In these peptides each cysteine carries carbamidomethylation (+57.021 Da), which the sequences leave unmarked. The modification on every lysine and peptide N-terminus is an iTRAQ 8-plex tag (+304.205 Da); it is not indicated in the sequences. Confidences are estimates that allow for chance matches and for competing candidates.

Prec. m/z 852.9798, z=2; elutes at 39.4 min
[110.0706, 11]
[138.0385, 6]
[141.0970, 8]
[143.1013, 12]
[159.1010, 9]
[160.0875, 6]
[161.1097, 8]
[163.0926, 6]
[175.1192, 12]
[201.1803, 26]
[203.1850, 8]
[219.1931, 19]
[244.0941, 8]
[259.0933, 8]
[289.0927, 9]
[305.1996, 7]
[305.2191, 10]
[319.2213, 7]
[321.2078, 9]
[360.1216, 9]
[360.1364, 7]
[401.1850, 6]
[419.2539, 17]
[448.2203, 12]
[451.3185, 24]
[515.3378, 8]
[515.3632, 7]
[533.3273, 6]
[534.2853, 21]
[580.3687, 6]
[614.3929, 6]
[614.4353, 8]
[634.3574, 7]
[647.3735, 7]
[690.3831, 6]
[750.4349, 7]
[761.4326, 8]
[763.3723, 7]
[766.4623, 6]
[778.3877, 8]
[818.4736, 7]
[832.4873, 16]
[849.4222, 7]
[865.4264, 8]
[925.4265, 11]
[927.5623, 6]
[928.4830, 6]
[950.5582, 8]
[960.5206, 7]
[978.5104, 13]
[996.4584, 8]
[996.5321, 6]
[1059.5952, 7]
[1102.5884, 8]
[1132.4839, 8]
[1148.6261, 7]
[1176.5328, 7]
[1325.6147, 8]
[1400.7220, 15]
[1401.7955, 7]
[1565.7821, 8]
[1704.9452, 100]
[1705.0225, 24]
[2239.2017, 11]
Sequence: NDIMSLFEK
P(correct): 0.99
Could also be: none close
Modifications: only the fixed ones
Elemental formula: C62[13C]14H125N17[15N]2O22S
Monoisotopic mass: 1703.9378 Da
Precursor mass error: +4.3 ppm
Bond coverage: 8 of 8
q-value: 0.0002
Precursor neutral mass: 1703.945 Da
Order not fixed by the main ion series: none
Identified fragments: 1704.9452 [parent] | 451.3185 [y1] | 534.2853 [b2] | 419.2539 [b1] | 978.5104 [b6] | 865.4264 [b5] | 647.3735 [b3] | 960.5206 [b6-H2O] | 927.5623 [y5] | 580.3687 [y2]

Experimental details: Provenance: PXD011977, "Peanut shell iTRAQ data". The material is from Arachis hypogaea. Experimental condition: run type: fraction series; material: shell; extract: high-pH reversed-phase peptide fraction; itraq channels: mixed treatment conditions. Protease: trypsin. The spectra were recorded on TripleTOF 5600.